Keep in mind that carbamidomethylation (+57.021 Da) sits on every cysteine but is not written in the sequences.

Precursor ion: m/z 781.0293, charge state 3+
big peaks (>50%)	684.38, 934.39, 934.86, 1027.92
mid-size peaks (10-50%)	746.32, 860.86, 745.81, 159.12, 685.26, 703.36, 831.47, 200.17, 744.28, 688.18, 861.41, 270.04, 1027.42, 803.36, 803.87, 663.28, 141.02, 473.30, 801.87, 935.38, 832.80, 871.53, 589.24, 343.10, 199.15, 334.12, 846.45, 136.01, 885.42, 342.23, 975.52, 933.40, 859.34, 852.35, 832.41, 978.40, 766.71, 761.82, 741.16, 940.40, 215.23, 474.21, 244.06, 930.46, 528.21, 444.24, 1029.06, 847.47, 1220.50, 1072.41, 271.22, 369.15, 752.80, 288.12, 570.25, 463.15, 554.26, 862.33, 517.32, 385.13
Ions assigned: y4 = 473.30; y6 +PN = 684.38; y7 +F = 831.47; y8 +F = 978.40; y11 +GNA = 1220.50; y13^2 +NR = 746.32; y14^2 +D = 803.36; y15^2 +D = 860.86; y16^2 +F = 934.39; y17^2 +W = 1027.92; b3 +ASE = 288.12; y2-17 = 215.23; y3-18 = 342.23; y5-17 = 570.25; b2-18 = 141.02; b3-18 = 270.04; y3-17 or y6^2 = 343.10; y6 M+1 = 685.26; y7 M+1 = 832.41
Call: ASEWFDDNRGNAFFPNLQGR, 0.99
Formula: C104H145N31O32
Mass error: -0.5 ppm
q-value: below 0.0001
Protein match: Metallophosphoesterase (Tery_0082, Q11A84)
Residues: 211-230
Residues whose order the peaks leave open: A1-E3, N8-R9, G10-A12, P15-N16, L17-R20

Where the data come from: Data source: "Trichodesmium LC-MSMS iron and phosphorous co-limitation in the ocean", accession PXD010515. This sample is of Trichodesmium erythraeum IMS101 origin. Sample details: strain: IMS101. Proteins were subjected to digestion with trypsin. The peptides were measured on Orbitrap Fusion. MS2 resolution: low (0.5 m/z tolerance).